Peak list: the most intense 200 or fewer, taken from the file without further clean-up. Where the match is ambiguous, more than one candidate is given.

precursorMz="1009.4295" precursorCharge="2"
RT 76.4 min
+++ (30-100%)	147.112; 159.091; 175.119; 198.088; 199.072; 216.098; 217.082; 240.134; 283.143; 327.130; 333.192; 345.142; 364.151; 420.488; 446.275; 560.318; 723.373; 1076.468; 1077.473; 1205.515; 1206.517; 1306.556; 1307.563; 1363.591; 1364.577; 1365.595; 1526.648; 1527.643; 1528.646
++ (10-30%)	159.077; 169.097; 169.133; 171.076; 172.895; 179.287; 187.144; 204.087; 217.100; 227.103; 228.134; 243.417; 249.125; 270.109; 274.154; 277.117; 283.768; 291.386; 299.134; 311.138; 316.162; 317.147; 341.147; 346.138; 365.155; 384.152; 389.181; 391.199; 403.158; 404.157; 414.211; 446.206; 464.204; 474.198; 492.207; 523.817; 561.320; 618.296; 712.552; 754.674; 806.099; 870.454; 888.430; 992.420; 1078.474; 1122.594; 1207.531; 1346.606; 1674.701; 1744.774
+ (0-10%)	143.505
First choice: GASEFYGTEGC(+45.99)FYNLWK
Confidence in the match: 0.99
Formula: C93H124N20O27S2 | Calculated mass: 2016.8386 Da | Precursor error: +2.9 ppm | Cleavages seen: 13 of 16 | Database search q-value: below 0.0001 | Order not shown by the fragments: G1-S3, G10-C11
Marked peaks:
147.11: y1
159.08: int(AS)
159.09: immonium W
198.09: b3-H2O
199.07: int(SE-H2O)
216.10: b3
217.08: int(SE)
217.10: b3 isotope
228.13: int(NL)
249.13: int(EF-CO)
277.12: int(EF)
283.14: int(FY-CO)
311.14: int(FY)
316.16: y2-NH3
317.15: a4
327.13: b4-H2O
333.19: y2
345.14: b4
346.14: int(SEF-H2O)
364.15: int(SEF)
365.16: int(SEF) isotope
391.20: int(YNL)
414.21: int(NLW)
446.28: y3
474.20: b5-H2O
492.21: b5
560.32: y4
561.32: y4 isotope
723.37: y5
870.45: y6
1076.47: y8
1077.47: y8 isotope
1078.47: y8 2nd isotope
1205.52: y9
1206.52: y9 isotope
1207.53: y9 2nd isotope
1306.56: y10
1307.56: y10 isotope
1363.59: y11
1526.65: y12
1527.64: y12 isotope
1528.65: y12 2nd isotope

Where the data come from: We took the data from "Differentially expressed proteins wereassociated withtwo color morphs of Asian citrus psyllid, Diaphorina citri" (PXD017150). organism=Diaphorina citri. The enzyme used for digestion was trypsin. Spectra were acquired on Q Exactive.